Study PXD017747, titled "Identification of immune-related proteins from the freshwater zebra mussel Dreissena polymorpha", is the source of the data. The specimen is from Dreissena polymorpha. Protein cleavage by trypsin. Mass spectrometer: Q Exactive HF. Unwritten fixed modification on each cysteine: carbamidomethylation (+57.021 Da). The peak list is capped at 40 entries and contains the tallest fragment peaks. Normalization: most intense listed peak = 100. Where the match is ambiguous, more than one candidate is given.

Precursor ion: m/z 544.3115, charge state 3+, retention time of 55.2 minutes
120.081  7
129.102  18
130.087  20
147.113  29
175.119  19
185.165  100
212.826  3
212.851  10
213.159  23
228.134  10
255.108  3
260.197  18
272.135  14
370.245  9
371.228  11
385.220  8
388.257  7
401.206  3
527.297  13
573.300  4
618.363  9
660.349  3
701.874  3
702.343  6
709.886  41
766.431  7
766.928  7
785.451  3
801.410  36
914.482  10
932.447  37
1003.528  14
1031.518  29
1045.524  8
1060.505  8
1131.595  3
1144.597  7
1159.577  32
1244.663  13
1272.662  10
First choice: VIVTRSEIDMVQIK, probability 99%
Mods: none | Formula: C71H127N19O22S | Share of listed intensity explained: 54% | Bonds covered: 9 of 13 | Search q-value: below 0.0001
Interpreted peaks:
120.081  7 (?)
129.102  18 (y1-H2O)
130.087  20 (y1-NH3)
147.113  29 (y1)
175.119  19 (?)
185.165  100 (a2)
212.826  3 (?)
212.851  10 (?)
213.159  23 (b2)
228.134  10 (internal VQ)
255.108  3 (?)
260.197  18 (y2)
272.135  14 (?)
370.245  9 (y3-H2O)
371.228  11 (y3-NH3)
385.220  8 (?)
388.257  7 (y3)
401.206  3 (?)
527.297  13 (?)
573.300  4 (?)
618.363  9 (y5)
660.349  3 (y11++)
701.874  3 (?)
702.343  6 (?)
709.886  41 (y12++)
766.431  7 (y13++)
766.928  7 (y13++ isotope)
785.451  3 (b7)
801.410  36 (?)
914.482  10 (?)
932.447  37 (?)
1003.528  14 (?)
1031.518  29 (?)
1045.524  8 (y9-NH3)
1060.505  8 (?)
1131.595  3 (?)
1144.597  7 (b10)
1159.577  32 (?)
1244.663  13 (?)
1272.662  10 (?)